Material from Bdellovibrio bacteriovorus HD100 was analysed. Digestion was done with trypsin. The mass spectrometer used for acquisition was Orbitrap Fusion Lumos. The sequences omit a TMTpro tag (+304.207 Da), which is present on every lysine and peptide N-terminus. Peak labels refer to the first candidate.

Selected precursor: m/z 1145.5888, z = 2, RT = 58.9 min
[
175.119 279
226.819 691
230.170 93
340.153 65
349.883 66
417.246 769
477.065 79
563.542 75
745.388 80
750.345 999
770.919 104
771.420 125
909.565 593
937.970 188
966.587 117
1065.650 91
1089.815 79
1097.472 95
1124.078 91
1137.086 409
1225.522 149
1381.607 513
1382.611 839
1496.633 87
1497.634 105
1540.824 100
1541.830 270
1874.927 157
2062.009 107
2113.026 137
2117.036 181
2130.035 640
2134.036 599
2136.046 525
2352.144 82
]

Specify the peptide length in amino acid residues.
It contains 16 residues.

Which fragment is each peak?
175.119 y1, 417.246 y3, 750.345 y6, 1225.522 y11, 1381.607 y13, 1496.633 y14, 909.565 b3, 966.587 b4, 1065.650 b5, 1540.824 b10, 770.919 b10++, 771.420 b10++ 13C, 1382.611 y13 13C, 1497.634 y14 13C

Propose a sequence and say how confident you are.
GKDGVGATMDSMDLER (confidence 99%)

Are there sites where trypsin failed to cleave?
1, on the C-terminal side of K2.

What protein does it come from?
Elongation factor G 2 (fusA2, Q6MP77), residues 45 to 60.